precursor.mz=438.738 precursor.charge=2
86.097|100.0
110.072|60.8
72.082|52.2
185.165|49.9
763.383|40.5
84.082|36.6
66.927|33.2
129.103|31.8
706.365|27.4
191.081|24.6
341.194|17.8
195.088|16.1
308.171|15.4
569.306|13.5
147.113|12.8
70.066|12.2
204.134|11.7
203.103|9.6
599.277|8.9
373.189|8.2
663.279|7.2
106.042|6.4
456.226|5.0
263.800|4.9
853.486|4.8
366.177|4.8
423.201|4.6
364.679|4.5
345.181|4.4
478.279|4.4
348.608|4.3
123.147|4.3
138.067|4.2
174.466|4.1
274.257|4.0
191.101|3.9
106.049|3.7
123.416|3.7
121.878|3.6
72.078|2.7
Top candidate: IGHIDHGK [0.99]
Mods: none | Chemical formula: C38H61N13O11 | Backbone bonds with an ion: 7 of 7 | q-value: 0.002 | Source protein: Elongation factor Tu (tuf2, A0ABY3Z539) | Precursor neutral mass: 875.461 Da | Peptide ends: one end was not made by the enzyme
Marked peaks: 147.113 y1 | 204.134 y2 | 341.194 y3 | 456.226 y4 | 569.306 y5 | 706.365 y6 | 763.383 y7 | 308.171 b3 | 129.103 y1-H2O | 373.189 y7-H2O++ | 195.088 int. GH | 366.177 int. HID | 423.201 int. GHID | 84.082 K-NH3 immonium | 86.097 L/I immonium | 110.072 H immonium

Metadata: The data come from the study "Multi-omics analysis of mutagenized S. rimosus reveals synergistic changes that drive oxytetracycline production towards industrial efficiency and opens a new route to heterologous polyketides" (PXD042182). Derived from Streptomyces rimosus subsp. rimosus. Conditions of this sample: material: cells. Digestion: trypsin. The instrument used was Q Exactive HF. Multiply charged fragments may be listed at their singly charged m/z, since the data were charge-deconvoluted.